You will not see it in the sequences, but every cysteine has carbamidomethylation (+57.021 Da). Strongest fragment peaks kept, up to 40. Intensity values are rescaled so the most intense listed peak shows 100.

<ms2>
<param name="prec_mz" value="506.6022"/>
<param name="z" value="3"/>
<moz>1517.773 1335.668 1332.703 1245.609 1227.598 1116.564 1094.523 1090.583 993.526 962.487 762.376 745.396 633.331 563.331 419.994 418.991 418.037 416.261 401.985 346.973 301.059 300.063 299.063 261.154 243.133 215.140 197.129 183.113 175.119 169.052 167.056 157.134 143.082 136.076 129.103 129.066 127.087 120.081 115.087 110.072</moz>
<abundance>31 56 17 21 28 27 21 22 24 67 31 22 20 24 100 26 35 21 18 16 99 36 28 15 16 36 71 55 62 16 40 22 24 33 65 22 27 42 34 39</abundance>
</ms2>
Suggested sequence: QAPHHEAAIFAVAR (toss-up, 60%); other (toss-up, 40%)
Peak labels: y1 = 175.119; Imm-F = 120.081; Imm-H = 110.072; y5 = 563.331; y4 = 416.261

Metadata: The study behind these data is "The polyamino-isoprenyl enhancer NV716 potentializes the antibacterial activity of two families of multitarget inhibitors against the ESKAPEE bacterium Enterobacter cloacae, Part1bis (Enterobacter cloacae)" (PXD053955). Material from Enterobacter cloacae was analysed. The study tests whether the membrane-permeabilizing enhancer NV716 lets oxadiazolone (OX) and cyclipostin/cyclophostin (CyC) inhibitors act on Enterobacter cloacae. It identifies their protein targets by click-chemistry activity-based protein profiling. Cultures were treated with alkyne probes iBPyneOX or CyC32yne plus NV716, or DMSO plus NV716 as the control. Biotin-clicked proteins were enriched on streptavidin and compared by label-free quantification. The sample: strain: ATCC 23355; material: cell lysate; extract: streptavidin enrichment of click-labelled proteins. Peptides were produced with trypsin as the protease. Which instrument? Q Exactive Plus. These are deconvoluted peaks, so an ion of higher charge, the precursor included, can appear at its 1+ m/z.